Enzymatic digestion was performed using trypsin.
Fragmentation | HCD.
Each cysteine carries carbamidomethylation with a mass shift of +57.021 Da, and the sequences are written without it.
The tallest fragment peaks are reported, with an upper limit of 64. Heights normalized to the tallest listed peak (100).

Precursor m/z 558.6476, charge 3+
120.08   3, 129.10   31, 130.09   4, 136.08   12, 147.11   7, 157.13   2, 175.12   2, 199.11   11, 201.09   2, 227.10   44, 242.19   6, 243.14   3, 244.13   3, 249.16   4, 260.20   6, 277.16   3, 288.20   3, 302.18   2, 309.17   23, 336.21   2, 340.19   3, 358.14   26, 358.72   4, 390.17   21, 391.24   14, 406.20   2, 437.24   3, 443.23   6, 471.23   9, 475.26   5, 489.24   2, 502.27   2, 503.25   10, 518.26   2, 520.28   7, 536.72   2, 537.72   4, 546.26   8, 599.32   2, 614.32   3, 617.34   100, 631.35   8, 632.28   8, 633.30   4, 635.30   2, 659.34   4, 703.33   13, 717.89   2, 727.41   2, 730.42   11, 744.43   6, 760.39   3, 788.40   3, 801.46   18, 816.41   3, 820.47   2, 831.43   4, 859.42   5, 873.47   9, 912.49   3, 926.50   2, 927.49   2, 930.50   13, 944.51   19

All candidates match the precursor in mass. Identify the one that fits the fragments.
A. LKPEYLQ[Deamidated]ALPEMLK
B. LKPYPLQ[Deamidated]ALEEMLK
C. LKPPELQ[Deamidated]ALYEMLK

(A)
Series b and y, matched ions: 15 for A, 5 for B and 5 for C.

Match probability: 99%
Assigned peaks: 129.10 -> y1-H2O | 130.09 -> y1-NH3 | 136.08 -> imm. Y | 147.11 -> y1 | 199.11 -> internal-PE-CO | 201.09 -> internal-Q[Deamidated]A | 227.10 -> internal-PE | 242.19 -> b2 | 243.14 -> internal-LQ[Deamidated] | 249.16 -> internal-YL-CO | 260.20 -> y2 | 277.16 -> internal-YL | 309.17 -> y5++ | 340.19 -> internal-LPE | 358.14 -> internal-PEM | 390.17 -> internal-PEY | 391.24 -> y3 | 406.20 -> internal-EYL | 437.24 -> b7++ | 471.23 -> internal-LPEM | 502.27 -> y4-H2O | 503.25 -> y4-NH3 | 518.26 -> internal-KPEY | 520.28 -> y4 | 599.32 -> y5-H2O | 614.32 -> b5-NH3 | 617.34 -> y5 | 631.35 -> b5 | 659.34 -> y11-H2O++ | 703.33 -> internal-PEYLQ[Deamidated]A | 727.41 -> b6-NH3 | 730.42 -> y6 | 744.43 -> b6 | 801.46 -> y7 | 873.47 -> b7 | 912.49 -> y8-H2O | 926.50 -> b8-H2O | 927.49 -> b8-NH3 | 930.50 -> y8 | 944.51 -> b8